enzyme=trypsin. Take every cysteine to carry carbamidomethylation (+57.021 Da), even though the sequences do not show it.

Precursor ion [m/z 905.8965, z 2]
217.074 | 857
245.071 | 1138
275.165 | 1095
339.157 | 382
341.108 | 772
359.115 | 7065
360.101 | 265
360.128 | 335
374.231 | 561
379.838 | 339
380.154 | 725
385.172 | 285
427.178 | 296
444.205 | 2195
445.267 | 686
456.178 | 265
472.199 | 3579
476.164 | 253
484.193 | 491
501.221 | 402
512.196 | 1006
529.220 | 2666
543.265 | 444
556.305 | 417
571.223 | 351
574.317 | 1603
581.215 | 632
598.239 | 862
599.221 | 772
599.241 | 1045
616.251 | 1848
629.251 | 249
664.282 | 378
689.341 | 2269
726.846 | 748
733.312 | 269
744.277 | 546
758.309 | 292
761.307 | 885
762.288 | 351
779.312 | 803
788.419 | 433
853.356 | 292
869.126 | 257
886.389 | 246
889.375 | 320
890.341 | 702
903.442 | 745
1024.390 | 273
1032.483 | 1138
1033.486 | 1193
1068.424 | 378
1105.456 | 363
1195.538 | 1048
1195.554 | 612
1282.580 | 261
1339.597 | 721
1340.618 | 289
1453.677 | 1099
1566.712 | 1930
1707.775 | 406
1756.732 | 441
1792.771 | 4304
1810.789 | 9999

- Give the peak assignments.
  574.317  y5
689.341  y6 +D
788.419  y7 +V
903.442  y8 +D
1032.483  y9 +E
1195.554  y10 +Y
1282.580  y11 +S
1339.597  y12 +G
726.846  y13²⁺ +L
1566.712  y14 +N
359.115  b3 +DEN
472.199  b4 +L
529.220  b5 +G
616.251  b6 +S
779.312  b7 +Y
556.305  y5-H2O
341.108  b3-H2O
512.196  b5-NH3
598.239  b6-H2O
599.221  b6-NH3
761.307  b7-H2O
762.288  b7-NH3
890.341  b8-H2O
444.205  a4
1810.789  p
1033.486  y9 iso1

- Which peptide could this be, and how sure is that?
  {"DENLGSYEDVDEAVQK": 0.99}